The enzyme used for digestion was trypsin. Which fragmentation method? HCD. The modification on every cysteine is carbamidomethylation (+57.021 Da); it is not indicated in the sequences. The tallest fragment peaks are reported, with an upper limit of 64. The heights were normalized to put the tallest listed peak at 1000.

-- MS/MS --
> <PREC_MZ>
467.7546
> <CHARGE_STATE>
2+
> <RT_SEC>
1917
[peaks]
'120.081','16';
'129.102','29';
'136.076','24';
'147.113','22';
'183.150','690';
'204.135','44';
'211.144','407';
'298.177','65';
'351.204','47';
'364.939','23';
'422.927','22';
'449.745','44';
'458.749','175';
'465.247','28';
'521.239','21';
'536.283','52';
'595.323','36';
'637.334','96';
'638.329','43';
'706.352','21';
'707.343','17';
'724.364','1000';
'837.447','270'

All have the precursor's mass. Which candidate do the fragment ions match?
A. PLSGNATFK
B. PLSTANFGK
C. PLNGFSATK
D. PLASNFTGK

The answer is PLSTANFGK, option B. In terms of matched b and y ions, the counts are 6 for A, 10 for B, 4 for C and 5 for D.

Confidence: 0.99
Assignments: 120.081 -> imm F, 129.102 -> y1-H2O, 147.113 -> y1, 183.150 -> a2, 204.135 -> y2, 211.144 -> b2, 298.177 -> b3, 351.204 -> y3, 458.749 -> parent-H2O^2, 465.247 -> y4, 536.283 -> y5, 637.334 -> y6, 706.352 -> y7-H2O, 707.343 -> y7-NH3, 724.364 -> y7, 837.447 -> y8